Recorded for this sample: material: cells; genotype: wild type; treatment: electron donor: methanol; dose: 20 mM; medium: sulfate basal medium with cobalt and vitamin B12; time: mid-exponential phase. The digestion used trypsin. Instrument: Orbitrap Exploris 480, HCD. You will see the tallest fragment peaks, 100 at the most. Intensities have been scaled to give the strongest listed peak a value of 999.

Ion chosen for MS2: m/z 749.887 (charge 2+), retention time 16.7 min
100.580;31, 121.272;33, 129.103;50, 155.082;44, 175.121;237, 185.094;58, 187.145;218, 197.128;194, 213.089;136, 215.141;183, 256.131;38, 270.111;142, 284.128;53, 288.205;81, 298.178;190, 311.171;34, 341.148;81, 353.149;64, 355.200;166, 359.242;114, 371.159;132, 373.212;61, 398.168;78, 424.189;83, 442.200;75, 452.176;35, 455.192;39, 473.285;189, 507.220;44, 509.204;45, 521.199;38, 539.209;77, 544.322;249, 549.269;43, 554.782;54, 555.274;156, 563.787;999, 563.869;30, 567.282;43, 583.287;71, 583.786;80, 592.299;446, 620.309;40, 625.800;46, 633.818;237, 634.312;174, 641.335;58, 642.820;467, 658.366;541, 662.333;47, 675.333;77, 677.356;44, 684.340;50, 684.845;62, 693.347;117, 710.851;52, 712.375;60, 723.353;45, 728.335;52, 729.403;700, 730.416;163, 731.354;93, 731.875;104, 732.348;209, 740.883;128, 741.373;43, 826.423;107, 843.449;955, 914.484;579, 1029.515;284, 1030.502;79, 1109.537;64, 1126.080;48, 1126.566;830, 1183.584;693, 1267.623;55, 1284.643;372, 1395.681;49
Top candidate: LTTGPDANANANALR
Match confidence: near certain
Molecular formula: C61H103N21O23; Theoretical neutral mass: 1497.7536 Da; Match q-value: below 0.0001; Order not fixed by the main ion series: none
Peaks accounted for: {"GP internal": 155.082, "y1": 175.121, "PD-CO internal": 185.094, "a2": 187.145, "b2-H2O": 197.128, "PD internal": 213.089, "b2": 215.141, "TGP internal": 256.131, "GPD internal": 270.111, "PDA internal": 284.128, "y2": 288.205, "b3-H2O": 298.178, "GPDA internal": 341.148, "b4-H2O": 355.200, "y3": 359.242, "TGPD internal": 371.159, "b4": 373.212, "PDAN internal": 398.168, "y4": 473.285, "y5": 544.322, "y11-H2O(2+)": 554.782, "y11-NH3(2+)": 555.274, "y11(2+)": 563.787, "b6-H2O": 567.282, "y12-H2O(2+)": 583.287, "y12-NH3(2+)": 583.786, "y12(2+)": 592.299, "y13-H2O(2+)": 633.818, "y13-NH3(2+)": 634.312, "y6-NH3": 641.335, "y13(2+)": 642.820, "y6": 658.366, "y14-H2O(2+)": 684.340, "y14-H2O(2+) M+1": 684.845, "y14(2+)": 693.347, "y7-NH3": 712.375, "y7": 729.403, "precursor-H2O(2+)": 740.883, "precursor-NH3(2+)": 741.373, "y8-NH3": 826.423, "y8": 843.449, "y9": 914.484, "y10": 1029.515, "y11-NH3": 1109.537, "y11": 1126.566, "y12": 1183.584, "y13-NH3": 1267.623, "y13": 1284.643}